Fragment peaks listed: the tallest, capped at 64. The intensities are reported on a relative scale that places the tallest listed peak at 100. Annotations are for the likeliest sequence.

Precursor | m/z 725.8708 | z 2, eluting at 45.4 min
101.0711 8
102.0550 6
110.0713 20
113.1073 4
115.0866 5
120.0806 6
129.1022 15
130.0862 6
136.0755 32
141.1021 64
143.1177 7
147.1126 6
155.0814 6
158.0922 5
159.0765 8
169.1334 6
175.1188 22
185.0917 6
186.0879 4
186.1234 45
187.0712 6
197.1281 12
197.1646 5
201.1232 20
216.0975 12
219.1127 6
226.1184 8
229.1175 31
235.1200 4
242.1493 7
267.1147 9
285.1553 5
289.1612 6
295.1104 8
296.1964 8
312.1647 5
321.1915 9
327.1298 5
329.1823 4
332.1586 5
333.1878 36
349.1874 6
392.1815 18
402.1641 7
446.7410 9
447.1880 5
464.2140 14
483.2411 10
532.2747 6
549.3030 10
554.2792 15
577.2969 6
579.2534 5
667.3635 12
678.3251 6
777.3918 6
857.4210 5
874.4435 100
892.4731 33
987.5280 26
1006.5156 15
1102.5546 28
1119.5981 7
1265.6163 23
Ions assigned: 175.12 (y1 +R), 333.19 (y3 +SA), 579.25 (y5 +MD), 678.33 (y6 +V), 777.39 (y7 +V), 874.44 (y8 +P), 987.53 (y9 +I), 1102.55 (y10 +D), 1265.62 (y11 +Y), 186.12 (b1 +[Carbamidomethyl]-K), 349.19 (b2 +Y), 464.21 (b3 +D), 577.30 (b4 +I), 158.09 (y1-NH3), 857.42 (y8-NH3), 332.16 (b2-NH3), 447.19 (b3-NH3), 321.19 (a2), 549.30 (a4), 159.08 (SA internal), 169.13 (PV-CO internal), 197.13 (PV internal), 201.12 (DI-CO internal), 229.12 (DI internal), 296.20 (PVV internal), 392.18 (YDI internal), 136.08 (imm(Y))
Likeliest peptide: [Carbamidomethyl]-KYDIPVVMDSAR 80%; alternatively K[Carbamidomethyl]YDIPVVMDSAR 5%
Protein: Tryptophanase (tnaA, Q8XB34); Protein positions: 219-230; Measured neutral mass: 1449.727 Da

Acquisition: Organism(s): Escherichia coli. The sample was digested using trypsin. Setup: Q Exactive, HCD.